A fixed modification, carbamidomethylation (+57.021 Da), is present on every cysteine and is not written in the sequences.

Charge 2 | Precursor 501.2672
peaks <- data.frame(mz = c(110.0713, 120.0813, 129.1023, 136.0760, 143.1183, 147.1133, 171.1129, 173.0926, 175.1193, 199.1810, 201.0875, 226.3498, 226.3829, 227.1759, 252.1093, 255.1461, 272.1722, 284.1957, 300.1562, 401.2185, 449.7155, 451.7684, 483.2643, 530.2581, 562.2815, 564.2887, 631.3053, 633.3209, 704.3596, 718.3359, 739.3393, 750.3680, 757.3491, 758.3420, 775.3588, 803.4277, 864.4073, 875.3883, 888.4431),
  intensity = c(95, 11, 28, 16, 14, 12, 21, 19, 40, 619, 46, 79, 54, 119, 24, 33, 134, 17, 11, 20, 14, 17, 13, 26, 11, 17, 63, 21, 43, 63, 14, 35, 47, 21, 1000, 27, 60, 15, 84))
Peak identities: 175.1193: y1; 272.1722: y2; 401.2185: y3; 530.2581: y4; 631.3053: y5; 718.3359: y6; 775.3588: y7; 888.4431: y8; 227.1759: b2; 284.1957: b3; 255.1461: y2-NH3; 757.3491: y7-H2O; 199.1810: a2; 143.1183: int. IG-CO; 171.1129: int. IG
Rank 1: LIGSTEEPR
Estimated confidence: 0.99
PTMs: none
Formula: C42H72N12O16
Calculated mass: 1000.5189 Da
Backbone bonds with an ion: 8 of 8
Observed mass: 1000.520 Da
Order taken from the database: none

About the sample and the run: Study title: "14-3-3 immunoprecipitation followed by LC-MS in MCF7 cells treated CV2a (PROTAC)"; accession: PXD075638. Organism of origin: Homo sapiens. The study tests whether a molecular glue-based PROTAC (CV2a), linking a 14-3-3/ERα stabilizer to a VHL ligand, stabilizes the 14-3-3/ERα complex in cells. MCF7 cells were treated with vehicle (DMSO) or 10 µM CV2a for 6 or 24 h, and endogenous 14-3-3 was immunoprecipitated and its interactors were profiled by label-free LC-MS/MS. Recorded for this sample: strain: MCF7; material: cells; extract: pan-14-3-3 immunoprecipitation. Peptides were produced with trypsin as the protease. Acquired on Orbitrap Exploris 480 with HCD.